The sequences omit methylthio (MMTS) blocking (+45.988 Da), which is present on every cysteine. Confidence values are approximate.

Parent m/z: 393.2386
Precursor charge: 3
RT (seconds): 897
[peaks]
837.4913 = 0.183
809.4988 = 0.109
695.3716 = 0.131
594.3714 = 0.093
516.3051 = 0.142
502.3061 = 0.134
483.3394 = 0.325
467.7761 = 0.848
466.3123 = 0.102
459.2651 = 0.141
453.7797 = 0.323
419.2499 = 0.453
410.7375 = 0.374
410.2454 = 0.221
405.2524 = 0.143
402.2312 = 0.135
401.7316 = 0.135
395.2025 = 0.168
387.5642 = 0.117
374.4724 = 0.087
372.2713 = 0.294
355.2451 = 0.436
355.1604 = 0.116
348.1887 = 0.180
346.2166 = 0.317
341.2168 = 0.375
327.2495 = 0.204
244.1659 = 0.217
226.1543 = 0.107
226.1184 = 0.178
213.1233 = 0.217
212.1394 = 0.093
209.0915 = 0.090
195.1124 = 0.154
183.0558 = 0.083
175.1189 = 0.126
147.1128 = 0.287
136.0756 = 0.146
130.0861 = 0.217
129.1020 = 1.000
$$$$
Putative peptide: RVVKPQEPPK
P(correct): 99%
Error: -3.3 ppm | Share of listed intensity explained: 75% | Backbone bonds with an ion: 5 of 9 | Precursor neutral mass: 1176.694 Da
Fragment ions: y(1)-18 (129.10); b(8)^2 (467.78); b(7)^2 (419.25); b(3) (355.25); y(3) (341.22); b(7)-17^2 (410.74); b(4) (483.34); b(6)-17^2 (346.22); y(1) (147.11); b(7)-18^2 (410.25); y(1)-17 (130.09); y(2) (244.17); a(3) (327.25); b(7) (837.49); y(6)^2 (348.19); int. PQ (226.12); int. PP (195.11); b(9)^2 (516.31); b(8)-17^2 (459.27); y(6) (695.37); prec-17^3 (387.56); int. PQE (355.16); a(7) (809.50); y(2)-18 (226.15); b(4)-17 (466.31)

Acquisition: Source organism: Marchantia polymorpha. Protein cleavage by trypsin. Instrument and fragmentation method: Orbitrap Exploris 480, HCD.